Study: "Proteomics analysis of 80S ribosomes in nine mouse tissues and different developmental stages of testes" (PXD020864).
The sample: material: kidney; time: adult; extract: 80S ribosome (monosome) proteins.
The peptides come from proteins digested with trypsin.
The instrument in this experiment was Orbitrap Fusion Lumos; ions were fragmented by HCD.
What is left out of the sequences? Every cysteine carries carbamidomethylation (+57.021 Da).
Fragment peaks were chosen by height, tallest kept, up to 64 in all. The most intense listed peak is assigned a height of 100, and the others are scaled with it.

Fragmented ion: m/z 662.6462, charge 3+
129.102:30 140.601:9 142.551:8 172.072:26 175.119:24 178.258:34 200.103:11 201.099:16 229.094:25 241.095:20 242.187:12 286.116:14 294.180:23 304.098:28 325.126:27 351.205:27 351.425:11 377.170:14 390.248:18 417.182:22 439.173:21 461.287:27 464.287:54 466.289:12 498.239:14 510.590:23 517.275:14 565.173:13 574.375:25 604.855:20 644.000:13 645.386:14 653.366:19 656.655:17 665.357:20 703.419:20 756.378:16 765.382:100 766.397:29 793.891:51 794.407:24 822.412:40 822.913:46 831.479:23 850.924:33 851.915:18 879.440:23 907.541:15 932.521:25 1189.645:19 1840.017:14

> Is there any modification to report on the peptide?
No.

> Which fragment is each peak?
y1 +R 175.119, y3 +SK 390.248, y4 +A 461.287, y5 +L 574.375, y6 +E 703.419, y7 +Q 831.479, y8 +T 932.521, y10 +QE 1189.645, y14^2 765.382, y15^2 +G 793.891, y16^2 +G 822.412, y17^2 +G 850.924, y18^2 +G 879.440, b3 +GGG 172.072, b4 +G 229.094, b5 +G 286.116, y14-H2O^2 756.378, b6-H2O 325.126, b8-H2O 439.173, a4 201.099, parent-H2O^3 656.655, y16^2+i 822.913

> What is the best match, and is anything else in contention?
GGGGGGGGPGGEQETQELASKR
Posterior probability: 0.99

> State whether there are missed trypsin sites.
The count is 1, after K21.